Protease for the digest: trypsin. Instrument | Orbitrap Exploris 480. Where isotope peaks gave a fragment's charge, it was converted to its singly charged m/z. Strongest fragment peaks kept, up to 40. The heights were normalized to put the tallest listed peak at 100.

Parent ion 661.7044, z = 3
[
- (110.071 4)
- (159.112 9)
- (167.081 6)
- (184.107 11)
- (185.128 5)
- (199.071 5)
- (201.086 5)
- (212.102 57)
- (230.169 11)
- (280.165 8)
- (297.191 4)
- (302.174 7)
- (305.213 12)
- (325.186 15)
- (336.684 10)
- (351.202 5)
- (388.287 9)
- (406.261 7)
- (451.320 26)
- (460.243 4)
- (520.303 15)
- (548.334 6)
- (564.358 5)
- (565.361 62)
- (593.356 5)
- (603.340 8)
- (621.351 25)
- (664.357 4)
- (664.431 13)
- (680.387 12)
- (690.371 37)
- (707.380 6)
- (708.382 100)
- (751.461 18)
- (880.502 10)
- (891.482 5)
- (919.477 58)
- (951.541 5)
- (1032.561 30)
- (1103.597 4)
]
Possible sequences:
1) [+304.2071]-TNTSPNLAESVNK[+304.2071], 0.99
Calculated mass: 1982.0930 Da
Precursor error: -0.8 ppm
Backbone bonds with an ion: 11 of 12
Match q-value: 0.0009
Order taken from the database: P5-N6
Labelled peaks: 184.107 [internal PN-CO], 185.128 [internal LA], 201.086 [internal AE], 212.102 [internal PN], 305.213 [tag ion], 325.186 [internal PNL], 406.261 [b1], 451.320 [y1], 520.303 [b2], 548.334 [y2-NH3], 565.361 [y2], 593.356 [a3], 603.340 [b3-H2O], 621.351 [b3], 664.431 [y3], 680.387 [a4], 690.371 [b4-H2O], 708.382 [b4], 751.461 [y4], 880.502 [y5], 891.482 [a6], 919.477 [b6], 951.541 [y6], 1032.561 [b7], 1103.597 [b8]